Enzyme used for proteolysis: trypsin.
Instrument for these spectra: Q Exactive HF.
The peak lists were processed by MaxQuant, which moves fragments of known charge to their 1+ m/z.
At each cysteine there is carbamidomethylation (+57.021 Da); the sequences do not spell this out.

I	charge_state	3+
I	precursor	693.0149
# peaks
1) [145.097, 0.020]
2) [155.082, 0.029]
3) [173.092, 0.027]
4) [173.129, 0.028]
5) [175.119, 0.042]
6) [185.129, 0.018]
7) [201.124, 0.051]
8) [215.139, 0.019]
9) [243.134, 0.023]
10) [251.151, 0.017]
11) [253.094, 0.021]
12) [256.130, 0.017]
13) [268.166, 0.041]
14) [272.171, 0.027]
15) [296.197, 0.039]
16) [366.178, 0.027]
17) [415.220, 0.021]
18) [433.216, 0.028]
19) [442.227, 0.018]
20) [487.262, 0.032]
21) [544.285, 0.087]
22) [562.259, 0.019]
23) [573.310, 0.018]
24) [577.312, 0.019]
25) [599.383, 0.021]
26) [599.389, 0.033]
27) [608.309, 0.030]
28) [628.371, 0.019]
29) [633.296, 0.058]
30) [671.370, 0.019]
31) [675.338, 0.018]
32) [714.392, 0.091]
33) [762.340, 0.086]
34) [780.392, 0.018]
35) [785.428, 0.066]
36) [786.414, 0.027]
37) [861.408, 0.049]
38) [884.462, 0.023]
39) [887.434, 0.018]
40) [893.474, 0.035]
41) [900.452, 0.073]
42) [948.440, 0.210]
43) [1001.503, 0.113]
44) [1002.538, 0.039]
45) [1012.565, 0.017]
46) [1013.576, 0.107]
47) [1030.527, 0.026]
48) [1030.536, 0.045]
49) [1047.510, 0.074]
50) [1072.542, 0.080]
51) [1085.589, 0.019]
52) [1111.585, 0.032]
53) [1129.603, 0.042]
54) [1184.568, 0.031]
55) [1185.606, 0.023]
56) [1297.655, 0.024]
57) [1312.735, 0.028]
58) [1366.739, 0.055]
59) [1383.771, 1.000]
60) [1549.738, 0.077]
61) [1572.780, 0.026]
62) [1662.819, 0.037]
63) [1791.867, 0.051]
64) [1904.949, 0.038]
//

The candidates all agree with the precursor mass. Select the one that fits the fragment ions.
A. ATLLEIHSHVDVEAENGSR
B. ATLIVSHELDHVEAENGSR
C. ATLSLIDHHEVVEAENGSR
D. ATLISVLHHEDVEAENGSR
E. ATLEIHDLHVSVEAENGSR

Select E (ATLEIHDLHVSVEAENGSR). Count the b and y ions that match: 11 for A, 9 for B, 11 for C, 9 for D and 20 for E.

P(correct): 0.99
Peak labels:
948.440	y_9
762.340	y_7
1549.738	y_14
1047.510	y_10
633.296	y_6
1791.867	y_16
861.408	y_8
1030.536	b_9
1129.603	b_10
175.119	y_1
268.166	b_3-H2O
1002.538	a_9
1904.949	y_17
1662.819	y_15
893.474	b_8
1111.585	b_10-H2O
1184.568	y_11
155.082	b_2-H2O
433.216	y_4
366.178	internal IHD
173.092	b_2
1297.655	y_12
415.220	b_4
145.097	a_2
562.259	y_5
780.392	b_7
887.434	y_16-H2O++